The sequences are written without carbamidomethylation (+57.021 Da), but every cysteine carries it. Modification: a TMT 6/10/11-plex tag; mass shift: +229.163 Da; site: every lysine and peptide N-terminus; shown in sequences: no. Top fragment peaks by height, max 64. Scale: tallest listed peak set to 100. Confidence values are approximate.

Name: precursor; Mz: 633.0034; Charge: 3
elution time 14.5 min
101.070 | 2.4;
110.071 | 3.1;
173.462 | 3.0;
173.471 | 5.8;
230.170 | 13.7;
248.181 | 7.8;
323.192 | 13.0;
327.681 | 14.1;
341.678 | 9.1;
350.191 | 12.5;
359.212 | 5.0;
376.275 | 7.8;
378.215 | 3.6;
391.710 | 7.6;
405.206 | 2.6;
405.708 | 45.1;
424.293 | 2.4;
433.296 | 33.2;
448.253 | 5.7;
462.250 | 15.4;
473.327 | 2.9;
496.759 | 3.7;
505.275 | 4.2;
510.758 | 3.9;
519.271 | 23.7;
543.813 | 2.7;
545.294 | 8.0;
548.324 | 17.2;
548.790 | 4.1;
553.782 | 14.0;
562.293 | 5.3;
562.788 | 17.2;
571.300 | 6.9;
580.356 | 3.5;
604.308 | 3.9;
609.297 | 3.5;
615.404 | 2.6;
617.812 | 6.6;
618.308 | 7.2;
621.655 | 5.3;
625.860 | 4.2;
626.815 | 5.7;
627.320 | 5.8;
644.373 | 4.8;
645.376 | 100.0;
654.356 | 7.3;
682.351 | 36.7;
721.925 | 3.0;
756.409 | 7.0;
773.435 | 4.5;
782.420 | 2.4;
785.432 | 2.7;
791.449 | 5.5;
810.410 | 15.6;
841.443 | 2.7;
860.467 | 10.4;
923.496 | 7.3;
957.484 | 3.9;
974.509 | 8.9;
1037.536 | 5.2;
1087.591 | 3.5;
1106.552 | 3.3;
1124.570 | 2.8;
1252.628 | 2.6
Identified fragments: 376.275 is y1 +K | 433.296 is y2 +G | 548.324 is y3 +D | 645.376 is y4 +P | 323.192 is y4^2 | 773.435 is y5 +Q | 860.467 is y6 +S | 974.509 is y7 +N | 1087.591 is y8 +L | 359.212 is b1 +E | 545.294 is b2 +W | 682.351 is b3 +H | 341.678 is b3^2 | 810.410 is b4 +Q | 405.708 is b4^2 | 923.496 is b5 +L | 462.250 is b5^2 | 1037.536 is b6 +N | 519.271 is b6^2 | 1124.570 is b7 +S | 562.788 is b7^2 | 1252.628 is b8 +Q | 626.815 is b8^2 | 756.409 is y5-NH3 | 378.215 is y5-H2O^2 | 957.484 is y7-NH3 | 510.758 is b6-NH3^2 | 1106.552 is b7-H2O | 553.782 is b7-H2O^2 | 617.812 is b8-H2O^2 | 618.308 is b8-NH3^2 | 654.356 is a3 | 101.070 is immonium Q | 110.071 is immonium H | 230.170 is tag ion | 627.320 is b8^2 13C
Interpretation: EWHQLNSQPDGK [99%]
Molecular formula: C78[13C]8H131N21[15N]2O25
Theoretical neutral mass: 1895.9896 Da
Matched intensity: 78%
Bond coverage: 11 of 11
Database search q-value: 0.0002
Protein: LIM-domain binding protein-domain-containing protein (CTHT_0004980, G0RY08)
Position in protein: 631-642
Protein's organism: Chaetomium thermophilum

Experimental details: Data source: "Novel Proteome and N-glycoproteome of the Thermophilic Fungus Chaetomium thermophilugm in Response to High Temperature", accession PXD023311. The biological source of the sample is Thermochaetoides thermophila. Protease: trypsin. Fragmentation was carried out by HCD, with Q Exactive Plus as the instrument.